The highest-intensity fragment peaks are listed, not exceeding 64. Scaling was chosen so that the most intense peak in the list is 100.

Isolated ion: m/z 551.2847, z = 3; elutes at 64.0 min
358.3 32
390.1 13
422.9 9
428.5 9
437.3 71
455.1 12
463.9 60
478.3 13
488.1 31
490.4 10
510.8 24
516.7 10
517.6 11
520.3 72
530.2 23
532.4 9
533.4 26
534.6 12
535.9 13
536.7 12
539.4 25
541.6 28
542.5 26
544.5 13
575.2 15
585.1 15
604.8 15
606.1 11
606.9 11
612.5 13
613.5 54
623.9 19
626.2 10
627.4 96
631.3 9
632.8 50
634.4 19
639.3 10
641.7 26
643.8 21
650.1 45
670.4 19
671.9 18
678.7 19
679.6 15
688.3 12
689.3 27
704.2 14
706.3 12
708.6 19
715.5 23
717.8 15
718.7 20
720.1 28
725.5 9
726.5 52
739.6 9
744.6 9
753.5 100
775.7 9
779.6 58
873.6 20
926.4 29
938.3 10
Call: RIEDVLM(ox)FDELQK (prob. 99%)
PTMs: oxidation on M7 | Formula: C72H118N18O24S | Bond coverage: 6 of 12 | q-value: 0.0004 | Neutral mass: 1650.832 Da | Order not fixed by the main ion series: R1-E3, D4-V5, D9-Q12
Ions assigned: y6 (779.6); y7 (926.4); y7^2 (463.9); y8^2 (520.3); y10^2 (627.4); b5 (613.5); b6 (726.5); b7 (873.6); b7^2 (437.3); b8^2 (510.8); b12^2 (753.5); b10^2 or y5 (632.8)

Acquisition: This one is from Magallana gigas. Sample conditions: material: gill mitochondria. Protease for the digest: trypsin. Fragmented using CID. Fragment masses are of low resolution, good to about 0.5 m/z.